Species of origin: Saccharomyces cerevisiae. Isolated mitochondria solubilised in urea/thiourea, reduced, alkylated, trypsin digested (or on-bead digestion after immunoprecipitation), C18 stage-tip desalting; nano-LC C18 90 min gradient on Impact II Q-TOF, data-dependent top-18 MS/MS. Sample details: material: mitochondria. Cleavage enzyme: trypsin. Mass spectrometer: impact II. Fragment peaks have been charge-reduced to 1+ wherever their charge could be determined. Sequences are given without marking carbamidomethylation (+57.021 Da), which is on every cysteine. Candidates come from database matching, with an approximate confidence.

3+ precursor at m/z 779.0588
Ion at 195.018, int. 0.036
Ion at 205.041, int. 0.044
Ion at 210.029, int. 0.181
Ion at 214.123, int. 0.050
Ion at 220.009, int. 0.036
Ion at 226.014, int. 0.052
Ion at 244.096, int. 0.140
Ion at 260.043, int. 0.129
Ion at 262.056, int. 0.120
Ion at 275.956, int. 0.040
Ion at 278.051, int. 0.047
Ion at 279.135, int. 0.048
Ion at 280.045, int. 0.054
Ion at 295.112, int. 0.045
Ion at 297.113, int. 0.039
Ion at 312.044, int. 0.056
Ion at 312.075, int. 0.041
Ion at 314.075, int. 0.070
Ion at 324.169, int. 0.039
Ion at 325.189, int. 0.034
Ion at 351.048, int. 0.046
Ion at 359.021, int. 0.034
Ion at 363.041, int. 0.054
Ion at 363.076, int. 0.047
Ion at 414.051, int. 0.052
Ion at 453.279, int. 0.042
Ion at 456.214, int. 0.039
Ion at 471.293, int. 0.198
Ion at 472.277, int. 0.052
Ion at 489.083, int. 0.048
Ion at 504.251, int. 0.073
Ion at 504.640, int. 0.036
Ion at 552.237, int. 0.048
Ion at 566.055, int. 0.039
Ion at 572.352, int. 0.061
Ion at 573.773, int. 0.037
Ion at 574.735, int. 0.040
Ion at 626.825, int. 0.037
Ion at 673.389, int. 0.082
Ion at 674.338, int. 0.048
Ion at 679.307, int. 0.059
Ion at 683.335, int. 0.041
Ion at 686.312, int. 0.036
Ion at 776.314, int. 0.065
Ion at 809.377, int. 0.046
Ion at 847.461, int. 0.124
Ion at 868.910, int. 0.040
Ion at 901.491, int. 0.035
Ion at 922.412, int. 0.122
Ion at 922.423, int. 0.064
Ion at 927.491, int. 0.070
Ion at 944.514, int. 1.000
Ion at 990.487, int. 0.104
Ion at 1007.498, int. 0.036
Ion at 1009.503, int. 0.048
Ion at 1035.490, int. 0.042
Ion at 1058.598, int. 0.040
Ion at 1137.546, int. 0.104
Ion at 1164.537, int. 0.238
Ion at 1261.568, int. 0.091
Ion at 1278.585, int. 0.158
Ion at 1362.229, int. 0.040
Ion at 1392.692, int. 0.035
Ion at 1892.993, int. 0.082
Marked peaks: 471.29 is y4 | 572.35 is y5 +T | 673.39 is y6 +T | 847.46 is y8 +SS | 944.51 is y9 +P | 295.11 is b2 +YM | 922.41 is b7 | 1035.49 is b8 +I | 1164.54 is b9 +E | 1278.59 is b10 +N | 927.49 is y9-NH3 | 573.77 is b9-H2O(2+) | 1261.57 is b10-NH3 | 1007.50 is a8 | 244.10 is int(EN) | 325.19 is int(NLP)
Leading candidate: YMDRIENIENLPSSTTPNIK
Match confidence: near certain
Mods: none
Elemental formula: C100H163N27O35S
Precursor error: +0.9 ppm
Share of listed intensity explained: 48%
Bonds covered: 10 of 19
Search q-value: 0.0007
Stretches of unproven order: Y1-M2, D3-N7, P17-K20